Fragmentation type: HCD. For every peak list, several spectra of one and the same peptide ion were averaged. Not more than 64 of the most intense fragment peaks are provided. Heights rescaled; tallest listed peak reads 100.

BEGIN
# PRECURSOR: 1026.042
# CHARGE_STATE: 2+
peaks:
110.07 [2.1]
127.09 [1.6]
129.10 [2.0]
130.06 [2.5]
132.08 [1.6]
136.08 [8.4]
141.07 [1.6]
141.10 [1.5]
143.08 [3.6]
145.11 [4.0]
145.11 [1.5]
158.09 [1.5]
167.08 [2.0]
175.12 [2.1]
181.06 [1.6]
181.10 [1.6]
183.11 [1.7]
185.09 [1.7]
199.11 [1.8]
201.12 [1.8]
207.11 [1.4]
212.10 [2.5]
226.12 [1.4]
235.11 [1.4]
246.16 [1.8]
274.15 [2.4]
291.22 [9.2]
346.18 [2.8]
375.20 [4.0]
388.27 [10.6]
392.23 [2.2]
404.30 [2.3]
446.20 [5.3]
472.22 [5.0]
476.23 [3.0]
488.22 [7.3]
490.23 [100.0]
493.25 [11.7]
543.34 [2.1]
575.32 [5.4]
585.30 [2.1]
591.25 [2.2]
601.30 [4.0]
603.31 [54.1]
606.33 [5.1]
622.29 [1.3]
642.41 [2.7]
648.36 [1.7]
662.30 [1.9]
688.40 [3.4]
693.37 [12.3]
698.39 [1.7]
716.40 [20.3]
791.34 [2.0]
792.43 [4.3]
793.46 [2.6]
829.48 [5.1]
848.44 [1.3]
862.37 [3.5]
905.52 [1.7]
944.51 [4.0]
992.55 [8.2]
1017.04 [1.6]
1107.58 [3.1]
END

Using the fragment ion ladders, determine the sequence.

For the precursor at m/z 1026.042 in charge state 2+, the neutral mass is 2050.069 Da.

The y series is read from the C-terminus and starts from water plus a proton (19.018):
y1 175.12: +156.10 = R
y3 346.18: +171.06 = a gap (could be G + N, in either order)
y4 493.25: +147.07 = F
y5 606.33: +113.08 = L/I
y6 693.37: +87.04 = S
y7 792.43: +99.06 = V
y8 905.52: +113.09 = L/I
y9 992.55: +87.03 = S
y10 1107.58: +115.03 = D
Last y -> MH+ (whole peptide): 943.50 = a gap, left open

b ladder, starting at 1.007 for a proton, read from the N-terminus:
b1 274.15: +273.14 = E with the terminal +144.10
b2 375.20: +101.05 = T
b3 490.23: +115.03 = D
b4 603.31: +113.08 = L/I
b5 716.40: +113.09 = L/I
b6 829.48: +113.08 = L/I
b7 944.51: +115.03 = D

Result: [iTRAQ4plex]-ETDLLLDDSLVSLF<gap 171.06>R, incomplete where a mass is shown. Any L could be I.

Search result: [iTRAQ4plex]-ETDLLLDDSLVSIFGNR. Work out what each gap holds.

GN accounts for the 171.06 gap (calc. 171.064).
Calculated mass 2050.070 Da; observed 2050.069 Da.

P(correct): 99%
Ions assigned: 145.11 tag ion, 158.09 y1-17, 175.12 y1, 183.11 internal SL-18, 201.12 internal SL, 246.16 a1, 274.15 b1, 346.18 y3, 375.20 b2, 472.22 b3-18, 476.23 y4-17, 490.23 b3, 493.25 y4, 575.32 a4, 585.30 b4-18, 603.31 b4, 606.33 y5, 688.40 a5, 693.37 y6, 698.39 b5-18, 716.40 b5, 792.43 y7, 829.48 b6, 905.52 y8, 944.51 b7, 992.55 y9, 1017.04 precursor-18(2+), 1107.58 y10